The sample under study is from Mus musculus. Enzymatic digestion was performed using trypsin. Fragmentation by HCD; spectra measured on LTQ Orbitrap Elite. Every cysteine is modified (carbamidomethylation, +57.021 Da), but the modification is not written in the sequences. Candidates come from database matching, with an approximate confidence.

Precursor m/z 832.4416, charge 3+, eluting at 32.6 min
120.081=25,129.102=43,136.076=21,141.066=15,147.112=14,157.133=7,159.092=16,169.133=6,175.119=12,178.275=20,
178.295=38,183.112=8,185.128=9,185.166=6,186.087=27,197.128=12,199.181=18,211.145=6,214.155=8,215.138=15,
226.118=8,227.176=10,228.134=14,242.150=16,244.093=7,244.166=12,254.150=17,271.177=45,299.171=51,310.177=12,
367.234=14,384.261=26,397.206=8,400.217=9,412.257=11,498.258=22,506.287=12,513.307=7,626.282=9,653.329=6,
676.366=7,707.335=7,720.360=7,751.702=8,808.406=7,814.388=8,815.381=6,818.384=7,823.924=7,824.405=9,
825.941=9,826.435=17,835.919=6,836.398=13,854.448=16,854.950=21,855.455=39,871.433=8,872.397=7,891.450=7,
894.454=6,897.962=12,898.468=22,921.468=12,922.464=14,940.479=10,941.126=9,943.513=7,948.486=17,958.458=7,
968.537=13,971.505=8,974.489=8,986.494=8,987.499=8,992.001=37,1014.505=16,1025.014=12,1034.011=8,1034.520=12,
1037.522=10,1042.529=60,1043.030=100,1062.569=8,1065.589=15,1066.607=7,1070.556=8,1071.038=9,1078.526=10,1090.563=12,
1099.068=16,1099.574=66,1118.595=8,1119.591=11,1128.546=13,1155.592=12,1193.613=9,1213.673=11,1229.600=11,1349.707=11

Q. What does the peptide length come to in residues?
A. 24 residues.

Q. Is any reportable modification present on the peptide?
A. Nope.

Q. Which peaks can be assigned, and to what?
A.
120.08 → F immonium
129.10 → y1-H2O
136.08 → Y immonium
147.11 → y1
186.09 → b3
242.15 → int GAL
271.18 → a4
299.17 → b4
310.18 → y2
384.26 → a5
397.21 → y3
412.26 → b5
498.26 → y4
513.31 → b6
825.94 → y14++
826.44 → parent-H2O+++
854.45 → y15++
854.95 → y15++ isotope
855.46 → y7
897.96 → y16++
898.47 → y16++ isotope
948.49 → y17++
968.54 → y8
992.00 → y18++
1034.01 → y19-NH3++
1034.52 → y19-NH3++ isotope
1042.53 → y19++
1043.03 → y19++ isotope
1090.56 → y20-NH3++
1099.07 → y20++
1099.57 → y9
1128.55 → b13-H2O
1155.59 → y21++
1349.71 → y11

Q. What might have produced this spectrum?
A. GGALLTSTSGPGFHLMLPFITSYK [99%]